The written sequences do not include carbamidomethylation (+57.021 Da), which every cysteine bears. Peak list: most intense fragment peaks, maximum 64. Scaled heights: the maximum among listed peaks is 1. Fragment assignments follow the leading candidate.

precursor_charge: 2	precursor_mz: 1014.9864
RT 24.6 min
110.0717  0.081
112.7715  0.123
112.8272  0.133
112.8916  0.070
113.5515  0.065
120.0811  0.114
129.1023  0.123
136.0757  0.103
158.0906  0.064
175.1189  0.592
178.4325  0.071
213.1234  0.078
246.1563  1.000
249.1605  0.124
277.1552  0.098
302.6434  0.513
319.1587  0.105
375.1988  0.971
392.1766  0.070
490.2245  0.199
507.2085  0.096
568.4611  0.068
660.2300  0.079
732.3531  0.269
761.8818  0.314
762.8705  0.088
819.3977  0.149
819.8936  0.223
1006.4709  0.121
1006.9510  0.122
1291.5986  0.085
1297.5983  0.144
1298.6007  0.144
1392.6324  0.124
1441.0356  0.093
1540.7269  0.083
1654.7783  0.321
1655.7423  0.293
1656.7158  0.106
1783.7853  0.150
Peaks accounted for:
175.12  y1 +R
246.16  y2 +A
375.20  y3 +E
490.22  y4 +D
732.35  y6 +LE
761.88  y13++
819.40  y14++ +D
277.16  b2 +LY
392.18  b3 +D
507.21  b4 +D
1297.60  b11
1654.78  b14 +LED
1783.79  b15 +E
158.09  y1-NH3
1291.60  y11-NH3
1392.63  y12-NH3
249.16  a2
1006.47  precursor-NH3++
120.08  imm F
136.08  imm Y
819.89  y14++ isotope
1298.60  b11 isotope
ID: LYDDLTTGFRN[Deamidated]LEDEAR
Estimated probability: 0.99
Theoretical neutral mass: 2027.9436 Da; Matched intensity: 70%; Cleavages seen: 8 of 16; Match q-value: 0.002; Precursor neutral mass: 2027.958 Da

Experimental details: The sample material stems from Brachypodium distachyon. The sample: material: leaf; health: healthy; extract: co-immunoprecipitation eluate, in-gel trypsin digest. Cleavage enzyme: trypsin. Spectra were recorded on Q Exactive HF using HCD fragmentation.